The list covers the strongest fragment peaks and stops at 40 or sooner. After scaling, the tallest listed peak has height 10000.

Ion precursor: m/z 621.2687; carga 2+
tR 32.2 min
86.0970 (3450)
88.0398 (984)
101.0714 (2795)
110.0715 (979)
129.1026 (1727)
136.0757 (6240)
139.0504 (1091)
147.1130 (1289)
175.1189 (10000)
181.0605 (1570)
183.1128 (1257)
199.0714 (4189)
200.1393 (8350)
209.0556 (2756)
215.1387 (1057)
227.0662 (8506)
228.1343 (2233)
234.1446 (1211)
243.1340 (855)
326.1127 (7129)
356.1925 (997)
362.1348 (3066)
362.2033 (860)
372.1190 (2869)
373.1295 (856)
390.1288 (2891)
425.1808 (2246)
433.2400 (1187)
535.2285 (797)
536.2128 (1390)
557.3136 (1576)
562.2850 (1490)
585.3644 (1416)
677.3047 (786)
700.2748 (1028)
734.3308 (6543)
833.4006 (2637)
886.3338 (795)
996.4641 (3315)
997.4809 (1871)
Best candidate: NLQDAM(ox)QVC(triox)R (prob. 0.90)
Calculated monoisotopic mass: 1240.5176 Da | Precursor mass error: +4.2 ppm | Intensity explained: 40% | Cleavages seen: 6 of 9 | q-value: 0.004 | Species: Homo sapiens | Precursor neutral mass: 1240.523 Da
Assigned peaks: 86.0970 is L/I immonium, 88.0398 is D immonium, 101.0714 is Q immonium, 175.1189 is y1, 200.1393 is a2, 228.1343 is b2, 326.1127 is y2, 356.1925 is b3, 425.1808 is y3, 535.2285 is y4-H2O, 536.2128 is y4-NH3, 700.2748 is y5, 886.3338 is y7

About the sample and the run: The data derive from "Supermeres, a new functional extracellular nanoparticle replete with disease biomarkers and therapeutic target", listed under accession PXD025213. The sample derives from Homo sapiens. Protein cleavage by trypsin. The peptide ions were fragmented by HCD; the mass spectrometer was Q Exactive Plus.